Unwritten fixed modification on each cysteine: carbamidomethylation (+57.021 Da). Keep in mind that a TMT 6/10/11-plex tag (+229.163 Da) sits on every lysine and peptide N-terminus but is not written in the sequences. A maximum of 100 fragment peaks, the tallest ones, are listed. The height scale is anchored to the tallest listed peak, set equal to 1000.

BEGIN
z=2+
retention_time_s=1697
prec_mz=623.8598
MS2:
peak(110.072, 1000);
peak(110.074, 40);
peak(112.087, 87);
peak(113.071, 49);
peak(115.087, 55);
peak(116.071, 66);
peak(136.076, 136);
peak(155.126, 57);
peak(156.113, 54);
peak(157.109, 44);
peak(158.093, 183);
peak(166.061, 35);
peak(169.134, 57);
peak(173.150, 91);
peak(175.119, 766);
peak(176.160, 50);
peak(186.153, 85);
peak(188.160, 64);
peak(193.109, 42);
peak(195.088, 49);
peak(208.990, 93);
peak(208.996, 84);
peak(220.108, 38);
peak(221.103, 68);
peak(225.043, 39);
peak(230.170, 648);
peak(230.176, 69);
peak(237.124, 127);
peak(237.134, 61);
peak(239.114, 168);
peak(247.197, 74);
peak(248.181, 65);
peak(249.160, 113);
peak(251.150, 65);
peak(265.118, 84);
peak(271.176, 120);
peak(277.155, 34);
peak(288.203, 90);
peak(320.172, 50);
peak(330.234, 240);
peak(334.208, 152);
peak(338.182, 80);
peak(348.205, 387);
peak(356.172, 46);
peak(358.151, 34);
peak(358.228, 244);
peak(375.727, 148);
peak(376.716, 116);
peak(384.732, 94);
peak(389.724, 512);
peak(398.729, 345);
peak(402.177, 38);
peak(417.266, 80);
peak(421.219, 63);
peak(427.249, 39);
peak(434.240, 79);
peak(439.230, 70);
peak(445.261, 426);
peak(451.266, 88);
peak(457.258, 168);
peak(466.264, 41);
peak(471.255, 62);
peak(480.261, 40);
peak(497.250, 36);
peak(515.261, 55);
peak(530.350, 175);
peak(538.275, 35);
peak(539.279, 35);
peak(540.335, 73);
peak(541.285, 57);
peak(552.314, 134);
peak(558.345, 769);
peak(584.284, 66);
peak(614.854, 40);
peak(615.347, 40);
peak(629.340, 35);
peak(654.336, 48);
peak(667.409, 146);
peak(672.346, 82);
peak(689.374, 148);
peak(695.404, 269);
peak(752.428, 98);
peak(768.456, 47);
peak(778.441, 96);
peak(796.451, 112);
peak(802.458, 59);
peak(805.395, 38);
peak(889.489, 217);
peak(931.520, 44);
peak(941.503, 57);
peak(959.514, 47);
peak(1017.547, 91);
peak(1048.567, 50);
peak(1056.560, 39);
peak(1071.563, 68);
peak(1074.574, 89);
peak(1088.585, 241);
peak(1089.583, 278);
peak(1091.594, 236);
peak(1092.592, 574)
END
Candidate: QSLHTYLR - 0.99
PTMs: only the fixed ones
Formula: C53[13C]4H92N15[15N]O15
Precursor error: +1.4 ppm
Matched intensity: 68%
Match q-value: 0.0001
Measured neutral mass: 1245.705 Da
Order not fixed by the main ion series: none
Peak identities: [(110.072, "imm(H)"), (112.087, "imm(R-17)"), (136.076, "imm(Y)"), (157.109, "y1-18"), (158.093, "y1-17"), (175.119, "y1"), (221.103, "internal HT-18"), (230.170, "tag ion"), (237.124, "internal TY-28"), (239.114, "internal HT"), (249.160, "internal YL-28"), (251.150, "internal LH"), (265.118, "internal TY"), (271.176, "y2-17"), (277.155, "internal YL"), (288.203, "y2"), (320.172, "internal SLH-18"), (330.234, "a1"), (338.182, "internal SLH"), (348.205, "b4^2"), (358.228, "b1"), (389.724, "b5-18^2"), (398.729, "b5^2"), (402.177, "internal HTY"), (417.266, "a2"), (427.249, "b2-18"), (434.240, "y3-17"), (439.230, "internal SLHT"), (445.261, "b2"), (451.266, "y3"), (471.255, "b6-18^2"), (480.261, "b6^2"), (515.261, "internal LHTY"), (530.350, "a3"), (540.335, "b3-18"), (552.314, "y4"), (558.345, "b3"), (614.854, "precursor-18^2"), (615.347, "precursor-17^2"), (667.409, "a4"), (672.346, "y5-17"), (689.374, "y5"), (695.404, "b4"), (768.456, "a5"), (778.441, "b5-18"), (796.451, "b5"), (802.458, "y6"), (889.489, "y7"), (931.520, "a6"), (941.503, "b6-18"), (959.514, "b6")]

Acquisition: Taxonomy: Homo sapiens. Cleavage enzyme: trypsin. Setup: Q Exactive HF, HCD.